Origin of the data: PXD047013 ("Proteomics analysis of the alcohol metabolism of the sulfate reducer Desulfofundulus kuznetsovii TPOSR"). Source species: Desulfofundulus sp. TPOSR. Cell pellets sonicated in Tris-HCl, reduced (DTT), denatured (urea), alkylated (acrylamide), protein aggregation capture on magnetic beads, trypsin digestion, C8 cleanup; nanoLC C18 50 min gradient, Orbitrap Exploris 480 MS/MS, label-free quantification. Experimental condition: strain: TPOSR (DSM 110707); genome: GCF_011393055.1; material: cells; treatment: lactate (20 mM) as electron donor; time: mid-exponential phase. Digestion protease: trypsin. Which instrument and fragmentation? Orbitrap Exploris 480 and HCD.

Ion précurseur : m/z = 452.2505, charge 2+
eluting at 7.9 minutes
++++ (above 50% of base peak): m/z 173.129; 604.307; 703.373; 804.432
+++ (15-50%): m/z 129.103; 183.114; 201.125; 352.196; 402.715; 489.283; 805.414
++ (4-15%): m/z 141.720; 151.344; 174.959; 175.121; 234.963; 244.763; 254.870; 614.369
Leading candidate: VTVDEGKR, almost certain, 99%
Chemical formula: C37H66N12O14
Calculated monoisotopic mass: 902.4821 Da
Error: +4.8 ppm
Cleavages seen: 5 of 7
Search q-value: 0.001
Residues whose order the peaks leave open: E5-K7
Annotated peaks:
y_1 175.121
y_4 489.283
y_5 604.307
y_6 703.373
y_6^2 352.196
y_7 804.432
y_7^2 402.715
b_2 201.125
b_2-H2O 183.114
a_2 173.129